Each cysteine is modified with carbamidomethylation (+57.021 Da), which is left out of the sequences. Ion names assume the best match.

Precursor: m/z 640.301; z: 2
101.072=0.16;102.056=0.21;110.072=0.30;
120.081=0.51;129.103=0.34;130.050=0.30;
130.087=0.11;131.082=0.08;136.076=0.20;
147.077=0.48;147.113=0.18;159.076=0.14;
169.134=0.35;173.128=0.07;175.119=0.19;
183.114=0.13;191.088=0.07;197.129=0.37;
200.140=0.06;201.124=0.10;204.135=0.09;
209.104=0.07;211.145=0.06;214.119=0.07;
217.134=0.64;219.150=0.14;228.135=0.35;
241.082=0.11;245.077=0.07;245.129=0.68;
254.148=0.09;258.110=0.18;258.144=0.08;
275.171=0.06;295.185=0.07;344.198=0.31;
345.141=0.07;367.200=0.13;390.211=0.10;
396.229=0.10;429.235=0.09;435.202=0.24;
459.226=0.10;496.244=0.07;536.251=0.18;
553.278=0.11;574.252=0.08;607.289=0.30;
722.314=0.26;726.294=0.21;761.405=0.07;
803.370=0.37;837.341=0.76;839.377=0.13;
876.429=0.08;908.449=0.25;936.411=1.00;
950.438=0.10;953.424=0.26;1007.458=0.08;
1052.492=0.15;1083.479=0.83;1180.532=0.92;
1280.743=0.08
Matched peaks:
ion	m/z
y8	936.41
y10	1180.53
y9	1083.48
y7	837.34
int. PF	245.13
int. PF-CO	217.13
immonium F	120.08
b2	197.13
a2	169.13
y1-H2O	129.10
b3	344.20
y5	607.29
y6	722.31
y3	435.20
y1	147.11
y4	536.25
immonium Q	101.07
y1-NH3	130.09
int. PFVD	459.23
y2-NH3	258.14
int. PFVDD	574.25
y2	275.17
Best match: VPFVDDATCQK
Reliability: almost certain
Could also be: none found
PTMs: only the fixed ones; Formula: C55H86N14O19S; Theoretical neutral mass: 1278.5914 Da; Intensity explained: 58%; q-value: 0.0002; Observed mass: 1278.587 Da; Residues the ladder does not order: none

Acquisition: The sample originates from Streptomyces rimosus subsp. rimosus. Proteolytic enzyme: trypsin. The experiment used Q Exactive HF as its mass spectrometer. Fragments with a clear isotope pattern were recalculated as singly charged ions.